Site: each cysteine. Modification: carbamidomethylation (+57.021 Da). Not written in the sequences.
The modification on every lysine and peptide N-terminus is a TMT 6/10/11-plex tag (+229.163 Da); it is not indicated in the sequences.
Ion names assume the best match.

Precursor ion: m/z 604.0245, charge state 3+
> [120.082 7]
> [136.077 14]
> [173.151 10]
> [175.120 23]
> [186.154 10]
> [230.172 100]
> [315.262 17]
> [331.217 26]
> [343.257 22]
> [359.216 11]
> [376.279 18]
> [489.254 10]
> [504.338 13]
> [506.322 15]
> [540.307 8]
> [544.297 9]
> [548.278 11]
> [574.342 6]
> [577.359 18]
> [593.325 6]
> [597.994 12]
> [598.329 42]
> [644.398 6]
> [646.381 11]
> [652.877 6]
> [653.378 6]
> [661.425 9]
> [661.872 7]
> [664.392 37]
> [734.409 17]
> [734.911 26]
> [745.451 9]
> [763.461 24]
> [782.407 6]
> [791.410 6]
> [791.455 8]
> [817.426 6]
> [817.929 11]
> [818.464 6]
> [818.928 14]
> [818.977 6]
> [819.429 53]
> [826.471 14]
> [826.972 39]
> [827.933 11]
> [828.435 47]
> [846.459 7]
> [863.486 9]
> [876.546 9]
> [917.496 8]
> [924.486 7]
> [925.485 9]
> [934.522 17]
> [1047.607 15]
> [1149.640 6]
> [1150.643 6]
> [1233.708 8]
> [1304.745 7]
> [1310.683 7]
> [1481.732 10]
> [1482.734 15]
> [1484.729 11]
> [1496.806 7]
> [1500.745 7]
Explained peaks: imm. Y 136.077 | y1 175.120 | cleaved tag 230.172 | a1 315.262 | y3++ 331.217 | b1 343.257 | b2 506.322 | b3 577.359 | y3-NH3 644.398 | b4-H2O 646.381 | y10++ 652.877 | y10++ M+1 653.378 | y3 661.425 | b4 664.392 | y11++ 734.409 | y11++ M+1 734.911 | b5-H2O 745.451 | b5 763.461 | y5-NH3 846.459 | y5 863.486 | b6 876.546 | y6-NH3 917.496 | y6 934.522 | y7 1047.607 | b9 1149.640 | b9 M+1 1150.643 | y9 1233.708 | y10 1304.745
Peptide candidates:
* IYASVLASDKER [very high, 99%]
Mods: only the fixed ones; Chemical formula: C75[13C]8H138N18[15N]2O24; Monoisotopic mass: 1809.0402 Da; Mass error: +6.3 ppm; Explained intensity: 50%; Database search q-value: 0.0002; Species: Desulfitobacterium hafniense; Observed mass: 1809.052 Da

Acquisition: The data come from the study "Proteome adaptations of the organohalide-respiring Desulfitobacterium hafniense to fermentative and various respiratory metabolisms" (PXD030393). Sample organism: Desulfitobacterium hafniense DCB-2. Sample details: strain: DCB-2; material: cells; extract: OFF-Gel peptide fraction; fraction: 07. Enzyme used for proteolysis: trypsin. Spectra were recorded on Orbitrap Fusion Lumos using HCD fragmentation.